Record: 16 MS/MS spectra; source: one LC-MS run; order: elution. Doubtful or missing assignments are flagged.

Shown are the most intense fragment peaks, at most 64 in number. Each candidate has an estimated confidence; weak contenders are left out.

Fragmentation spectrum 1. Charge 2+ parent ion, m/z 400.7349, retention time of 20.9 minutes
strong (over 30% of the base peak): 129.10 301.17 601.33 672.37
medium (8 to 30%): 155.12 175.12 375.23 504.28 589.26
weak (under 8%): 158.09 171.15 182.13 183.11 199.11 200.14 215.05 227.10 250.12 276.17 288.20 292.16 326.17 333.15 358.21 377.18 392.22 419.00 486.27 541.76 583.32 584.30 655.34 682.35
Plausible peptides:
#1 KAPEVTR - almost certain
PTMs: none
Order taken from the database: none
Ion assignments:
175.12  y(1)
276.17  y(2)
375.23  y(3)
504.28  y(4)
601.33  y(5)
301.17  y(5)^2+
672.37  y(6)
200.14  b(2)
158.09  y(1)-NH3
358.21  y(3)-NH3
486.27  y(4)-H2O
583.32  y(5)-H2O
584.30  y(5)-NH3
292.16  y(5)-H2O^2+
655.34  y(6)-NH3
182.13  b(2)-H2O
183.11  b(2)-NH3
392.22  precursor-NH3^2+
199.11  internal-PE-CO
227.10  internal-PE
326.17  internal-PEV

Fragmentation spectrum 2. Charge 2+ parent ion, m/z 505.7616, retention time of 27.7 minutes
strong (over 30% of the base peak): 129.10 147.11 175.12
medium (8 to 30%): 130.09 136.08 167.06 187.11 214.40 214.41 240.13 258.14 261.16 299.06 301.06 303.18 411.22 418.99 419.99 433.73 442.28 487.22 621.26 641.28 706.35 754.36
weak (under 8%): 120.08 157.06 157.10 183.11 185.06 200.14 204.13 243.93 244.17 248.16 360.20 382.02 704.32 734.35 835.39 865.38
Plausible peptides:
#1 KQIDDYTK - highly likely
PTMs: none
Order taken from the database: K1-Q2
Ion assignments:
147.11  y(1)
248.16  y(2)
411.22  y(3)
641.28  y(5)
754.36  y(6)
129.10  y(1)-H2O
130.09  y(1)-NH3
865.38  y(7)-NH3
240.13  b(2)-NH3
136.08  imm. Y

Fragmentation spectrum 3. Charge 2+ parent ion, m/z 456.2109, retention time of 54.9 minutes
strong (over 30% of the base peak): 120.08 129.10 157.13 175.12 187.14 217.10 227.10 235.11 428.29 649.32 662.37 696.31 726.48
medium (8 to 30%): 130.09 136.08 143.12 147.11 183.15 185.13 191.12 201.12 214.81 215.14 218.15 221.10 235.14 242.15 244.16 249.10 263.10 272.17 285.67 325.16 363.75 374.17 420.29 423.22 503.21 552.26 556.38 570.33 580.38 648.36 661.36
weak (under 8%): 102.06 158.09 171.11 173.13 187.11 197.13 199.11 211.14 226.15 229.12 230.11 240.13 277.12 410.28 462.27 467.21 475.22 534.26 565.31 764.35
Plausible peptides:
#1 FDPEFEK - more likely than not
Ion assignments:
147.11  y(1)
423.22  y(3)
552.26  y(4)
649.32  y(5)
325.16  y(5)^2+
764.35  y(6)
263.10  b(2)
129.10  y(1)-H2O
130.09  y(1)-NH3
534.26  y(4)-H2O
235.11  a(2)
374.17  internal-PEF
503.21  internal-PEFE
102.06  imm. E
120.08  imm. F

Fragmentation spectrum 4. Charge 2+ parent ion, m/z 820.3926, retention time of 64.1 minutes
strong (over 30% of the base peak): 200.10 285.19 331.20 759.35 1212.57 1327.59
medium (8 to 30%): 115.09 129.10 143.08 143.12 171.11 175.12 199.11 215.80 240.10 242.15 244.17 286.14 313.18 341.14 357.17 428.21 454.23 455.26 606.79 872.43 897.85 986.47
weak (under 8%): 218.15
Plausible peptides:
#1 AAGLDPENLPESDPSK - almost certain
PTMs: none
Order taken from the database: P6-E7, P10-D13, P14-K16
Ion assignments:
331.20  y(3)
759.35  y(7)
872.43  y(8)
986.47  y(9)
1212.57  y(11)
606.79  y(11)^2+
1327.59  y(12)
143.08  b(2)
200.10  b(3)
313.18  b(4)
428.21  b(5)
129.10  y(1)-H2O
115.09  a(2)
285.19  a(4)
143.12  internal-GL-CO
171.11  internal-GL
242.15  internal-AGL
286.14  internal-GLD
341.14  internal-PEN
357.17  internal-ENL
454.23  internal-PENL

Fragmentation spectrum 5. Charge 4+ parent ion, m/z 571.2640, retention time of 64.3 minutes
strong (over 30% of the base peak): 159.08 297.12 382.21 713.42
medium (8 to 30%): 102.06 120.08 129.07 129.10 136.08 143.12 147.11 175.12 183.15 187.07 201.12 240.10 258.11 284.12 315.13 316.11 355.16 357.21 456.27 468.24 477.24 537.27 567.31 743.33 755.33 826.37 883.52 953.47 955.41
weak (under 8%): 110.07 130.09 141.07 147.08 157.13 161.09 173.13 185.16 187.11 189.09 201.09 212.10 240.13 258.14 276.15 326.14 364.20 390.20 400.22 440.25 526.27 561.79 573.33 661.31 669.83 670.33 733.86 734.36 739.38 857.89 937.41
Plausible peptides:
#1 LSGM[+15.9949]YTM[+15.9949]GASEFHVNVGHANK - highly likely
PTMs: oxidation on M4 and oxidation on M7
Order taken from the database: L1-S2, M4-Y5, T6-M7, G8-A9, S10-E11, F12-V14, N15-V16, G17-N20
Ion assignments:
147.11  y(1)
526.27  y(5)
739.38  y(7)
561.79  y(10)^2+
669.83  y(12)^2+
733.86  y(14)^2+
857.89  y(16)^2+
201.12  b(2)
258.14  b(3)
129.10  y(1)-H2O
130.09  y(1)-NH3
661.31  y(12)-NH3^2+
240.13  b(3)-H2O
173.13  a(2)
102.06  imm. E
110.07  imm. H
120.08  imm. F
136.08  imm. Y
670.33  y(12)^2+ 13C
734.36  y(14)^2+ 13C

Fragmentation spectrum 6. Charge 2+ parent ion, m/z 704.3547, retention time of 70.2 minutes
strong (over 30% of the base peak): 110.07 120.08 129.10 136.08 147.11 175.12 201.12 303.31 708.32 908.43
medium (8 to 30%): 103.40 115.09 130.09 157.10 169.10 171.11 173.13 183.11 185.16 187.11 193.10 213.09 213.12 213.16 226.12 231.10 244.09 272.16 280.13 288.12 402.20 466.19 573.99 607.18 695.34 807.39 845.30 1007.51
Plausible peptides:
#1 LGTEVTVLEGM[+15.9949]DK - almost certain
PTMs: oxidation on M11
Order taken from the database: L1-G2, L8-E9, G10-D12
Ion assignments:
147.11  y(1)
466.19  y(4)
708.32  y(6)
807.39  y(7)
908.43  y(8)
1007.51  y(9)
171.11  b(2)
272.16  b(3)
129.10  y(1)-H2O
130.09  y(1)-NH3
402.20  y(4)-CH4SO
695.34  precursor-H2O^2+
288.12  internal-GTE

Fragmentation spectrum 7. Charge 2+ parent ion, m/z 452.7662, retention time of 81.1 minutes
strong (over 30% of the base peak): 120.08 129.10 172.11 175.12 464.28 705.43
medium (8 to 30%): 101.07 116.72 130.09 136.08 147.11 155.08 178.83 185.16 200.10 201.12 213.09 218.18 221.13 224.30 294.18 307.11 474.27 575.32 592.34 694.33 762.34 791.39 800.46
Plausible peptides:
#1 QAIGAVAFK - highly likely
PTMs: none
Organism: Stylophora pistillata
Order taken from the database: Q1-A2, G4-A5, V6-A7
Ion assignments:
147.11  y(1)
294.18  y(2)
464.28  y(4)
592.34  y(6)
705.43  y(7)
200.10  b(2)
129.10  y(1)-H2O
130.09  y(1)-NH3
575.32  y(6)-NH3
101.07  a(1)
172.11  a(2)
120.08  imm. F

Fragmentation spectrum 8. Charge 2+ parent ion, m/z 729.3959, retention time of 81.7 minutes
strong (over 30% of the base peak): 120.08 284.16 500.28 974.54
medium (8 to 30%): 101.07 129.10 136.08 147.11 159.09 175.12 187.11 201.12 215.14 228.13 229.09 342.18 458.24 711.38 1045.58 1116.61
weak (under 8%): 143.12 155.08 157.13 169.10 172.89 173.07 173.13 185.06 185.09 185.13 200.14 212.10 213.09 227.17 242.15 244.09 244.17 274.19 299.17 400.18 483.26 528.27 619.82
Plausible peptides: unassigned

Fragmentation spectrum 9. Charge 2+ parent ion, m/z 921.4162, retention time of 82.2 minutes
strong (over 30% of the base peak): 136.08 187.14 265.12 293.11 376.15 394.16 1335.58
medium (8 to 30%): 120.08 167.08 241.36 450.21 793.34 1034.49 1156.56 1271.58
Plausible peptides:
#1 YETIDADQIDDIM[+15.9949]AGR - highly likely
PTMs: oxidation on M13
Order taken from the database: Y1-E2, D5-D7, Q8-I9, D10-I12, M13-R16
Ion assignments:
450.21  y(4)
793.34  y(7)
1034.49  y(9)
1335.58  y(12)
293.11  b(2)
394.16  b(3)
1156.56  y(11)-CH4SO
1271.58  y(12)-CH4SO
376.15  b(3)-H2O
265.12  a(2)
136.08  imm. Y

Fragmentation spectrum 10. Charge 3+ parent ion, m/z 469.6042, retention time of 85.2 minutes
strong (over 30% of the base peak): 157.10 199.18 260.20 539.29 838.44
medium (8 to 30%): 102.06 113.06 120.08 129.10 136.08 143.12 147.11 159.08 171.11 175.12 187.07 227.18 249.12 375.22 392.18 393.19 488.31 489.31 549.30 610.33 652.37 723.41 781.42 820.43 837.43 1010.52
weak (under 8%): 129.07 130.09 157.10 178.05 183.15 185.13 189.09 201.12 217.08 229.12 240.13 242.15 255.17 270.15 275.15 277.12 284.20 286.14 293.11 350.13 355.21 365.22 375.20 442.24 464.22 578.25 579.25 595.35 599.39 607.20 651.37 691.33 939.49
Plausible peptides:
#1 LLGLASELAPSHAK - almost certain
PTMs: none
Order taken from the database: S6-E7, H12-A13
Ion assignments:
147.11  y(1)
355.21  y(3)
442.24  y(4)
539.29  y(5)
270.15  y(5)^2+
610.33  y(6)
723.41  y(7)
939.49  y(9)
1010.52  y(10)
227.18  b(2)
284.20  b(3)
129.10  y(1)-H2O
130.09  y(1)-NH3
201.12  y(2)-NH3
199.18  a(2)
242.15  internal-GLA
393.19  internal-APSH
102.06  imm. E

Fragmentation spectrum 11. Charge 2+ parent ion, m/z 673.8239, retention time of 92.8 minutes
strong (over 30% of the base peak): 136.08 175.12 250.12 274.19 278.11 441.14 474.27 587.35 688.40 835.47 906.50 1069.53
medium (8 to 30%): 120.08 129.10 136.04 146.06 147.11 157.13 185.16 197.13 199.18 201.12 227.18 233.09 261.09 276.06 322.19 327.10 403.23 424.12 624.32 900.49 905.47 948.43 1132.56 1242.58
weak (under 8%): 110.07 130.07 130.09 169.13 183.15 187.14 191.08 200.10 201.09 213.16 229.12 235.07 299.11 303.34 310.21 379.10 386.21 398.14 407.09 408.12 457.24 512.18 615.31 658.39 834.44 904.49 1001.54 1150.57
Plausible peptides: unassigned

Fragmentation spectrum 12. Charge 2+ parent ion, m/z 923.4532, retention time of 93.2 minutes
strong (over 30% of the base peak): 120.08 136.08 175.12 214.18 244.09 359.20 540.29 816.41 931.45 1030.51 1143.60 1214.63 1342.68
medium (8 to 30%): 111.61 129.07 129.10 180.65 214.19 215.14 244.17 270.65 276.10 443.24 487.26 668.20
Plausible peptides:
#1 GADLM[+15.9949]QALVDSELQPSR - almost certain
PTMs: oxidation on M5
Order taken from the database: G1-A2, L4-M5, S11-L13, P15-S16
Ion assignments:
175.12  y(1)
359.20  y(3)
487.26  y(4)
816.41  y(7)
931.45  y(8)
1030.51  y(9)
1143.60  y(10)
1214.63  y(11)
1342.68  y(12)
129.07  b(2)
244.09  b(3)
276.10  internal-M[+15.9949]Q

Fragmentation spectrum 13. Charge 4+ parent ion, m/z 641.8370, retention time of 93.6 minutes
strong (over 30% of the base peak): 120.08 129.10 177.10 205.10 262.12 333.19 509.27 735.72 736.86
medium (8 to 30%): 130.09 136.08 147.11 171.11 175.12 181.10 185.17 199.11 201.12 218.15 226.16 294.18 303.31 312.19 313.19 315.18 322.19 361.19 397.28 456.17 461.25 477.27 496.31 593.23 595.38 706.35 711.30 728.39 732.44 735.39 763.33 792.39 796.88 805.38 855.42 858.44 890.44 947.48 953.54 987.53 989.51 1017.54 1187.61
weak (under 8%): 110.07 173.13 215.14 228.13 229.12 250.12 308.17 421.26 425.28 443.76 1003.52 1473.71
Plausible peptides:
#1 GFGVPTLIAVHPENDPKGEGM[+15.9949]AIAK - highly likely
PTMs: oxidation on M21
Order taken from the database: G1-F2, P5-T6, A9-V10, P12-D15, P16-K17, G18-I23
Ion assignments:
147.11  y(1)
218.15  y(2)
792.39  y(8)
1017.54  y(10)
509.27  y(10)^2+
736.86  y(14)^2+
805.38  y(15)^2+
890.44  y(17)^2+
1003.52  y(19)^2+
735.39  y(21)^3+
205.10  b(2)
262.12  b(3)
361.19  b(4)
129.10  y(1)-H2O
130.09  y(1)-NH3
201.12  y(2)-NH3
728.39  y(8)-CH4SO
953.54  y(10)-CH4SO
477.27  y(10)-CH4SO^2+
796.88  y(15)-NH3^2+
858.44  y(17)-CH4SO^2+
177.10  a(2)
333.19  a(4)
171.11  internal-AV
181.10  internal-PT-H2O
199.11  internal-PT
215.14  internal-TL
226.16  internal-PK
294.18  internal-PTL-H2O
308.17  internal-AVH
312.19  internal-PTL
397.28  internal-LIAV
421.26  internal-IAVH
425.28  internal-PTLI
456.17  internal-PEND
496.31  internal-PTLIA
595.38  internal-PTLIAV
110.07  imm. H
120.08  imm. F
735.72  y(21)^3+ 13C

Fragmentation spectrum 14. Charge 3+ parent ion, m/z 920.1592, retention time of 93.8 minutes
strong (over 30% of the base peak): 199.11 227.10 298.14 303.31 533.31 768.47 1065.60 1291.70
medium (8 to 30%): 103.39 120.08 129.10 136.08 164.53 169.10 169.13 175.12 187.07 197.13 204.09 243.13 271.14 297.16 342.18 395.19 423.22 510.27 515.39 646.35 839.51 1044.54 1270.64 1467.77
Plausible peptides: unknown

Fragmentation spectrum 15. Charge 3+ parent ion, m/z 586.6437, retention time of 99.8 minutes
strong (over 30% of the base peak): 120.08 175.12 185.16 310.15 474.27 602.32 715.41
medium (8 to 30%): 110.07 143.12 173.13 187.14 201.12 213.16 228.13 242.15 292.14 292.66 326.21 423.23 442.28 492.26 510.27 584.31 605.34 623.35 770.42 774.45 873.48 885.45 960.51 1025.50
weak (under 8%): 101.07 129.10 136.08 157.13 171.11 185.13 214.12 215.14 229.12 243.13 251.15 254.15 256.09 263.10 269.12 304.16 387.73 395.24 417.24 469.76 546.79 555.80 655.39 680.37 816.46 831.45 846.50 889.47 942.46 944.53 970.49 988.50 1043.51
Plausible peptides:
#1 ATHISLFDGTLQGLER - almost certain
PTMs: none
Order taken from the database: A1-H3
Ion assignments:
175.12  y(1)
304.16  y(2)
417.24  y(3)
474.27  y(4)
602.32  y(5)
715.41  y(6)
816.46  y(7)
873.48  y(8)
988.50  y(9)
310.15  b(3)
423.23  b(4)
510.27  b(5)
623.35  b(6)
770.42  b(7)
885.45  b(8)
942.46  b(9)
1043.51  b(10)
584.31  y(5)-H2O
292.66  y(5)-H2O^2+
970.49  y(9)-H2O
292.14  b(3)-H2O
492.26  b(5)-H2O
605.34  b(6)-H2O
1025.50  b(10)-H2O
395.24  a(4)
143.12  internal-GL-CO
171.11  internal-GL
173.13  internal-IS-CO
187.14  internal-TL-CO
201.12  internal-IS
215.14  internal-TL
242.15  internal-LQ
243.13  internal-LE
251.15  internal-HI
263.10  internal-FD
101.07  imm. Q
110.07  imm. H
120.08  imm. F

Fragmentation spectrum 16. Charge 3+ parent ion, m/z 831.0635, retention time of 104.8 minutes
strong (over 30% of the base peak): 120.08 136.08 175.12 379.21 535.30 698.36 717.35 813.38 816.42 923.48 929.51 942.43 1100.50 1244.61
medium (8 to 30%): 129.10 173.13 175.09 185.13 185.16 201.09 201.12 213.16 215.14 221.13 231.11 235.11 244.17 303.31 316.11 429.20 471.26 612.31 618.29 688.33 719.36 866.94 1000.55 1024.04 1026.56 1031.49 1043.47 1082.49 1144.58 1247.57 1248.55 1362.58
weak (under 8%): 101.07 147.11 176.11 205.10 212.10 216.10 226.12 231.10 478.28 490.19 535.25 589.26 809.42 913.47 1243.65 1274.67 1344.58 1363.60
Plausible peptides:
#1 KPDNYVVLAEDFGTEDYGVGFR - almost certain
PTMs: none
Order taken from the database: K1-Y5, E15-D16, G20-F21
Ion assignments:
175.12  y(1)
379.21  y(3)
478.28  y(4)
535.30  y(5)
698.36  y(6)
942.43  y(8)
1043.47  y(9)
1100.50  y(10)
1247.57  y(11)
1362.58  y(12)
618.29  b(5)
717.35  b(6)
816.42  b(7)
929.51  b(8)
1000.55  b(9)
1244.61  b(11)
1082.49  y(10)-H2O
1344.58  y(12)-H2O
185.13  internal-LA
185.16  internal-VL-CO
201.09  internal-AE
205.10  internal-FG
213.16  internal-VL
231.10  internal-TE
316.11  internal-AED
429.20  internal-LAED
490.19  internal-PDNY
589.26  internal-PDNYV
688.33  internal-PDNYVV
120.08  imm. F
136.08  imm. Y

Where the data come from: The proteins had been digested by trypsin. Data were collected on Q Exactive HF.